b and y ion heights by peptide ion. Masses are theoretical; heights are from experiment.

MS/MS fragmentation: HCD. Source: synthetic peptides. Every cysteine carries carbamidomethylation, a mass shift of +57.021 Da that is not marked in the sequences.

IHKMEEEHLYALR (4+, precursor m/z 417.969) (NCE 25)
{175.119, 25}(y1) {251.150, 70}(b2)
{261.655, 16}(y4(2+)) {288.203, 30}(y2)
{318.197, 36}(y5(2+)) {320.168, 3}(b5(2+))
{345.496, 37}(b8(3+)) {359.240, 208}(y3)
{379.245, 7}(b3) {383.190, 20}(b9(3+))
{386.727, 32}(y6(2+)) {430.876, 3}(y10(3+))
{437.545, 11}(b10(3+)) {449.210, 10}(b7(2+))
{451.248, 30}(y7(2+)) {473.575, 94}(y11(3+))
{515.769, 30}(y8(2+)) {517.740, 368}(b8(2+))
{519.261, 1000}(y12(3+)) {522.303, 359}(y4)
{574.282, 57}(b9(2+)) {580.291, 36}(y9(2+))
{635.388, 95}(y5) {645.811, 87}(y10(2+))
{691.332, 9}(b11(2+)) {709.858, 46}(y11(2+))
{772.446, 10}(y6) {897.413, 23}(b7)
{1030.532, 2}(y8) {1034.472, 2}(b8)

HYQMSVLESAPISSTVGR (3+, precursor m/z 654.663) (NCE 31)
{175.119, 43}(y1) {232.140, 21}(y2)
{301.130, 39}(b2) {324.134, 21}(b5(2+))
{331.209, 18}(y3) {373.668, 26}(b6(2+))
{408.732, 239}(y8(2+)) {429.188, 34}(b3)
{430.210, 61}(b7(2+)) {432.257, 20}(y4)
{444.251, 14}(y9(2+)) {494.731, 26}(b8(2+))
{519.289, 66}(y5) {538.247, 13}(b9(2+))
{560.229, 50}(b4) {606.321, 367}(y6)
{622.292, 6}(b11(2+)) {647.261, 69}(b5)
{719.405, 109}(y7) {746.329, 362}(b6)
{816.457, 1000}(y8) {831.430, 23}(y16(2+))
{859.413, 175}(b7) {887.495, 48}(y9)
{974.527, 95}(y10) {988.456, 53}(b8)
{1075.488, 33}(b9) {1103.569, 40}(y11)
{1146.525, 34}(b10) {1216.653, 7}(y12)

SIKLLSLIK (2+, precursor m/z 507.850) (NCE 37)
{147.113, 855}(y1) {201.123, 330}(b2)
{260.197, 443}(y2) {321.713, 8}(b6(2+))
{329.218, 71}(b3) {373.281, 138}(y3)
{407.792, 461}(y7(2+)) {442.302, 498}(b4)
{460.313, 463}(y4) {464.334, 37}(y8(2+))
{555.386, 636}(b5) {573.397, 667}(y5)
{642.419, 185}(b6) {686.481, 1000}(y6)
{755.503, 151}(b7) {814.576, 916}(y7)
{868.587, 14}(b8)

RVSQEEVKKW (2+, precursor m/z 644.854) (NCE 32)
{333.192, 355}(y2) {461.287, 61}(y3)
{542.809, 673}(b9(2+)) {600.310, 67}(b5)
{729.353, 404}(b6) {828.421, 558}(b7)
{956.516, 1000}(b8) {1084.611, 49}(b9)

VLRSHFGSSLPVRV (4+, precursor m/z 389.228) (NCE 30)
{118.086, 16}(y1) {213.160, 44}(b2)
{235.658, 429}(y4(2+)) {274.187, 151}(y2)
{297.180, 100}(b5(2+)) {369.261, 11}(b3)
{370.714, 127}(b6(2+)) {373.256, 311}(y3)
{399.224, 347}(b7(2+)) {442.741, 187}(b8(2+))
{470.309, 1000}(y4) {486.257, 138}(b9(2+))
{593.352, 313}(b5) {740.420, 24}(b6)
{797.442, 28}(b7)

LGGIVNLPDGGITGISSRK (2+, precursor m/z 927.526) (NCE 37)
{147.113, 65}(y1) {171.113, 80}(b2)
{228.134, 407}(b3) {341.218, 120}(b4)
{440.287, 48}(b5) {477.278, 63}(y4)
{554.330, 84}(b6) {590.362, 44}(y5)
{748.431, 105}(y7) {975.558, 611}(y10)
{1090.585, 80}(y11) {1187.638, 1000}(y12)
{1300.722, 155}(y13) {1414.765, 189}(y14)
{1513.833, 39}(y15)

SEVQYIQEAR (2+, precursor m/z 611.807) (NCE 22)
{175.119, 66}(y1) {217.082, 754}(b2)
{246.156, 113}(y2) {316.150, 377}(b3)
{375.199, 170}(y3) {444.209, 230}(b4)
{454.235, 173}(y7(2+)) {503.257, 468}(y4)
{503.769, 645}(y8(2+)) {568.291, 19}(y9(2+))
{607.272, 214}(b5) {616.341, 569}(y5)
{720.356, 112}(b6) {779.405, 1000}(y6)
{848.415, 31}(b7) {907.463, 695}(y7)
{977.457, 29}(b8) {1006.532, 282}(y8)
{1048.495, 22}(b9)